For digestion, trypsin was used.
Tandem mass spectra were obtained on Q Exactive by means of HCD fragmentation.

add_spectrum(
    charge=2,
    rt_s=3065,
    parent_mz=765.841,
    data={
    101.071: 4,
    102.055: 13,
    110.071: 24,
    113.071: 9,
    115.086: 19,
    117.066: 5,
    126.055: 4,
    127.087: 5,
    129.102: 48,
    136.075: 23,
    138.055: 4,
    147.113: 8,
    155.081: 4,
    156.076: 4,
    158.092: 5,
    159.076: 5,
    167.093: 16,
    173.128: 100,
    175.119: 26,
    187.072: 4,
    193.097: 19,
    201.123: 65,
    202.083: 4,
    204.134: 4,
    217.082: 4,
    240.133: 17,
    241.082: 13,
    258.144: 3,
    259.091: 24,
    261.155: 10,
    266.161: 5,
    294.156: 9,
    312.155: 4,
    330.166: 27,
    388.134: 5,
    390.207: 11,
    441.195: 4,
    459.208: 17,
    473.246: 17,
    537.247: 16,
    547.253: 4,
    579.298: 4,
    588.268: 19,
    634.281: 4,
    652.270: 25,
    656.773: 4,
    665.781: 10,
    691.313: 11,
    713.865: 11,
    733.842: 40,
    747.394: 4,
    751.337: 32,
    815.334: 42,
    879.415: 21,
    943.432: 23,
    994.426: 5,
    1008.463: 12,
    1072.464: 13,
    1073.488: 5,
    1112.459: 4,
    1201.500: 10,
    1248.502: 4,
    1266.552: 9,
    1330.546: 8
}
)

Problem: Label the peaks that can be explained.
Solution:
ion	m/z
y1	175.119
y4	390.207
y5	537.247
y6	652.270
y7	815.334
y8	943.432
y9	1072.464
y10	1201.500
y11	1330.546
y11 2+	665.781
b2	201.123
b3	330.166
b4	459.208
b7	879.415
b8	994.426
y1-NH3	158.092
y5-CH4SO	473.246
y6-CH4SO	588.268
y7-CH4SO	751.337
y11-CH4SO	1266.552
y11-H2O 2+	656.773
b3-H2O	312.155
b4-H2O	441.195
a2	173.128
parent-CH4SO 2+	733.842
int(EK-H2O)	240.133
int(EE-H2O)	241.082
int(EK)	258.144
int(EE)	259.091
int(EEE)	388.134
immonium E	102.055
immonium Y	136.075

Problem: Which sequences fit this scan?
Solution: SLEEEKYDM(ox)SGAR
Posterior probability: 99%

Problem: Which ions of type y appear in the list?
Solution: y1, y4, y5, y6, y7, y8, y9, y10 and y11.

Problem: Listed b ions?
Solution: b2, b3, b4, b7 and b8.